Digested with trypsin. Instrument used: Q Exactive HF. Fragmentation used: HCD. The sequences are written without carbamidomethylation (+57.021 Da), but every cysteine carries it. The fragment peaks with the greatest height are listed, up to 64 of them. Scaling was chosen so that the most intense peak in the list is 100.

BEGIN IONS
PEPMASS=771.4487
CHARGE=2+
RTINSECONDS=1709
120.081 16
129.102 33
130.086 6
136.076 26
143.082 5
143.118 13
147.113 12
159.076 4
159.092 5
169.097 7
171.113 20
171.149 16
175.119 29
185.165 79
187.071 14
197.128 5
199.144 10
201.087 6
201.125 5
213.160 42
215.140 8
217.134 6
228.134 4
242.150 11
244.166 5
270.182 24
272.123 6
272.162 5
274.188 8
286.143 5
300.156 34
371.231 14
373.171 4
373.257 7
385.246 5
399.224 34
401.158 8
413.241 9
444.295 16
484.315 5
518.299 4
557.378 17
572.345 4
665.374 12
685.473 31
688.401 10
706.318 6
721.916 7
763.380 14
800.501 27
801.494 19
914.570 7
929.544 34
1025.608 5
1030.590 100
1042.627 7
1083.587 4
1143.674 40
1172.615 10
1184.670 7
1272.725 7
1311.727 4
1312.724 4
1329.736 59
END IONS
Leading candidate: VLGEITEDKLAVVR
Confidence: high, 99%
Modifications: none
Precursor error: +0.3 ppm
Share of listed intensity explained: 73%
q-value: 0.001
Measured neutral mass: 1540.883 Da
Order not shown by the fragments: none
Marked peaks: int(LG-CO) at 143.118; int(GE-CO) at 159.076; int(LG) at 171.113; int(VV-CO) at 171.149; y1+ at 175.119; a2+ at 185.165; int(GE) at 187.071; int(IT-H2O) at 197.128; int(VV) at 199.144; b2+ at 213.160; int(IT) at 215.140; b3+ at 270.182; y2+ at 274.188; int(LGE) at 300.156; a4+ at 371.231; int(EDK) at 373.171; y3+ at 373.257; b4+ at 399.224; int(LGEI) at 413.241; y4+ at 444.295; y5+ at 557.378; y10++ at 572.345; y12++ at 665.374; y6+ at 685.473; y13++ at 721.916; y7+ at 800.501; y8+ at 929.544; y9+ at 1030.590; y10+ at 1143.674; y11+ at 1272.725; y12-H2O+ at 1311.727; y12-NH3+ at 1312.724; y12+ at 1329.736